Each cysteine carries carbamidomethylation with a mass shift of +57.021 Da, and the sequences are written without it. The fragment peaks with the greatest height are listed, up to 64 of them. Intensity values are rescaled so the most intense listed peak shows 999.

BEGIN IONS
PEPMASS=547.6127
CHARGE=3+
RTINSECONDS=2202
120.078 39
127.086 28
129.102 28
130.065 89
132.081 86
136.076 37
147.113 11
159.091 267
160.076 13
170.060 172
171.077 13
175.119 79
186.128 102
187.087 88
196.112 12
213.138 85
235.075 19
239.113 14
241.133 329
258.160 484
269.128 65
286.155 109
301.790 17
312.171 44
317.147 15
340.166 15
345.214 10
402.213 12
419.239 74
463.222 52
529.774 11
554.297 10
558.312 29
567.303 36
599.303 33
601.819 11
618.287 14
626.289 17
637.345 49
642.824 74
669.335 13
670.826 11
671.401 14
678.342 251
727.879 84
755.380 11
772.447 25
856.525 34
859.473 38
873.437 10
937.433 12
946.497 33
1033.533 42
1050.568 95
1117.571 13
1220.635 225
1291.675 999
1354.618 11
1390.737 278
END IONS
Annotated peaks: 175.119 is y1, 419.239 is y3, 1050.568 is y9, 599.303 is y10 2+, 642.824 is y11 2+, 678.342 is y12 2+, 727.879 is y13 2+, 286.155 is b2, 402.213 is y3-NH3, 558.312 is y4-NH3, 671.401 is y5-NH3, 772.447 is y6-NH3, 859.473 is y7-NH3, 946.497 is y8-NH3, 1033.533 is y9-NH3, 567.303 is y10-CH4SO 2+, 1220.635 is y11-CH4SO, 1291.675 is y12-CH4SO, 669.335 is y12-H2O 2+, 1390.737 is y13-CH4SO, 258.160 is a2, 159.091 is imm W
Interpretation: WVASM[Oxidation]SSSTLRPFR [almost certain]
Modifications: oxidation on M5 | Formula: C72H113N21O21S | Precursor mass error: +1.3 ppm | Explained intensity: 67% | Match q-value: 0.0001 | Protein's organism: Sordaria macrospora | Order taken from the database: S6-R11, P12-F13

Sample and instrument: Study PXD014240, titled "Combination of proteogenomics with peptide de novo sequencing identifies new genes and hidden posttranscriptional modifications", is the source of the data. The sample was taken from Sordaria macrospora. Recorded for this sample: strain: R19027 (wild type); genotype: wild type; genome: PRJNA391581; material: mycelium; time: 7 days; medium: BMM liquid medium; method: trypsin digestion, pH 8. Protein digestion was performed with trypsin.